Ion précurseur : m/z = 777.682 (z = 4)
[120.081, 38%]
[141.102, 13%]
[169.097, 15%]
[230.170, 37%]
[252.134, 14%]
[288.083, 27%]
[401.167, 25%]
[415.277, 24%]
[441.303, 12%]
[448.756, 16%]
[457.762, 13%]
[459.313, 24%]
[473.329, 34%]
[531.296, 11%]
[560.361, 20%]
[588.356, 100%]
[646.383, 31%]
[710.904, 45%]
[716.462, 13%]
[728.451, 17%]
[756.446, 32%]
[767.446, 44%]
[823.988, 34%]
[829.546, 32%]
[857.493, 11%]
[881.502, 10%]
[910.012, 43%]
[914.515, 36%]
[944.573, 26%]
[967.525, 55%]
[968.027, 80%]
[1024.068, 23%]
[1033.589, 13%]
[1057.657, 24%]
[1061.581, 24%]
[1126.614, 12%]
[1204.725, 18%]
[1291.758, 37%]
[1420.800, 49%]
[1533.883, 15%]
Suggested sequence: K[TMT6plex]TEPATGFIDGDLIESFLDISRPK[TMT6plex] (confidence 99%)
PTMs: a TMT 6/10/11-plex tag on K1 and a TMT 6/10/11-plex tag on K24
Theoretical neutral mass: 3106.6956 Da
Share of listed intensity explained: 98%
Cleavages seen: 19 of 23
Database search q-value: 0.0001
Fragment assignments:
[120.081, 38%] imm. F
[141.102, 13%] internal PA-28
[169.097, 15%] internal PA
[230.170, 37%] intact tag
[252.134, 14%] n/a
[288.083, 27%] internal DGD
[401.167, 25%] internal IDGD
[415.277, 24%] y5^2+
[441.303, 12%] b2-18
[448.756, 16%] b7-18^2+
[457.762, 13%] b7^2+
[459.313, 24%] b2
[473.329, 34%] y2
[531.296, 11%] b8^2+
[560.361, 20%] a3
[588.356, 100%] b3
[646.383, 31%] y9^2+
[710.904, 45%] y10^2+
[716.462, 13%] y4
[728.451, 17%] a5
[756.446, 32%] b5
[767.446, 44%] y11^2+
[823.988, 34%] y12^2+
[829.546, 32%] y5
[857.493, 11%] b6
[881.502, 10%] y13^2+
[910.012, 43%] y14^2+
[914.515, 36%] b7
[944.573, 26%] y6
[967.525, 55%] y15^2+
[968.027, 80%] y15^2+ isotope
[1024.068, 23%] y16^2+
[1033.589, 13%] a8
[1057.657, 24%] y7
[1061.581, 24%] b8
[1126.614, 12%] n/a
[1204.725, 18%] y8
[1291.758, 37%] y9
[1420.800, 49%] y10
[1533.883, 15%] y11

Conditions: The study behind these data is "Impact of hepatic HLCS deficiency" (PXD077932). The sample under study is from Mus musculus. Sample conditions: run type: fraction series; material: liver; genotype: Hlcs floxed; time: 24 h fasted; tmt mix: eGFP-injected control and iCre-injected Hlcs liver knockout; fraction: 8. Proteolysis was carried out with trypsin. Run on Orbitrap Fusion Lumos, fragmented with HCD.